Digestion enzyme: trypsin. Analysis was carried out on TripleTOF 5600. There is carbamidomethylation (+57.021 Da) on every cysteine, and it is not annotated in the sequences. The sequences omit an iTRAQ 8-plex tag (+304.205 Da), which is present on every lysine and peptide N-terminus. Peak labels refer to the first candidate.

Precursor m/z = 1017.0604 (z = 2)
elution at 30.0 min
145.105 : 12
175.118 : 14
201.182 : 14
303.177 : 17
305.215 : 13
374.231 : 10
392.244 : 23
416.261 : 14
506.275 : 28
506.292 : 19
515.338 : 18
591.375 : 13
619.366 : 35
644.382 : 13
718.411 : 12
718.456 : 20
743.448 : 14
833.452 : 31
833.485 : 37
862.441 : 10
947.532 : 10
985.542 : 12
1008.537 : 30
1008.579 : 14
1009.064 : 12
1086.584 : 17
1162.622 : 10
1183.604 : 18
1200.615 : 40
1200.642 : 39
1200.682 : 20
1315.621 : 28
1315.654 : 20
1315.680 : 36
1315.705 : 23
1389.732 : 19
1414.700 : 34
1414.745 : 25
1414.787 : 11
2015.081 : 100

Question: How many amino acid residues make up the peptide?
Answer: Residue count: 15.

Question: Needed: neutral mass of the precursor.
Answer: 2032.106 Da, calculated as (m/z − 1.00728) × 2.

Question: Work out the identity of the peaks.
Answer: 175.118 y_1 +R | 303.177 y_2 +Q | 416.261 y_3 +L | 515.338 y_4 +V | 644.382 y_5 +E | 743.448 y_6 +V | 985.542 y_8 +NQ | 1086.584 y_9 +T | 1200.642 y_10 +N | 1315.654 y_11 +D | 1414.745 y_12 +V | 392.244 b_1 +S | 506.292 b_2 +N | 619.366 b_3 +L | 833.452 b_5 +VD | 1162.622 b_8 +NTN | 1389.732 b_10 +QV | 1183.604 y_10-NH3 | 591.375 a_3 | 1008.537 precursor-NH3++ | 305.215 intact tag

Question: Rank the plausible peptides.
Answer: SNLVDNTNQVEVLQR (99%)

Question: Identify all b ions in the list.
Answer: b1, b2, b3, b5, b8 and b10.

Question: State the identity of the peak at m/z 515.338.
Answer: The ion y_4 gives the peak at m/z 515.338; it corresponds to the last 4 residues (VLQR), charge 1+.

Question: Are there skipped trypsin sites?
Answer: Zero missed sites.